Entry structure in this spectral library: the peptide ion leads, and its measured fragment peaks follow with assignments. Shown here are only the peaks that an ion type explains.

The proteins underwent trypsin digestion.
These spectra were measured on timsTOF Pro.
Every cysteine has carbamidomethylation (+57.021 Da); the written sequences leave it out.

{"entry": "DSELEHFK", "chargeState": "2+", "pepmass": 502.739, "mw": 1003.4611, "mass_to_charge": [249.100,257.141,267.110,285.136,294.183,314.099,362.184,380.193,396.168,414.178,431.240,509.236,527.262,542.272,560.282,673.365,784.398,802.409,889.438], "ab": [168,224,379,350,403,191,153,661,137,420,961,335,168,429,643,1000,418,475,150], "annotation": ["int EH-H2O","int HF-CO","int EH","int HF","y2","b3-H2O","int LEH-H2O","int LEH","int EHF-H2O","int EHF","y3","int ELEH","int LEHF","y4-H2O","y4","y5","y6-H2O","y6","y7"]}
How sure: 99%

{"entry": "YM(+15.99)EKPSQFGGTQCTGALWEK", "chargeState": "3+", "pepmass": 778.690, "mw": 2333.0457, "mass_to_charge": [440.153,462.235,505.222,568.243,613.260,645.302,646.360,703.372,804.428,880.382,964.458,1027.448,1074.492,1092.510,1141.497,1193.560,1242.552,1250.588,1307.605,1352.588,1741.737,1766.815,2169.953], "ab": [136,308,133,238,93,149,103,319,577,357,1000,229,208,190,126,104,342,123,357,162,137,384,188], "annotation": ["b3","y3","b8-H2O++","b4","b11-NH3++","y12-H2O++","y5","y6","y7","b7","y8","b8","y9-H2O","y9","b10","y10","b11","y11","y12","b12-H2O","b16-H2O","y16","b19-H2O"]}
How sure: 99%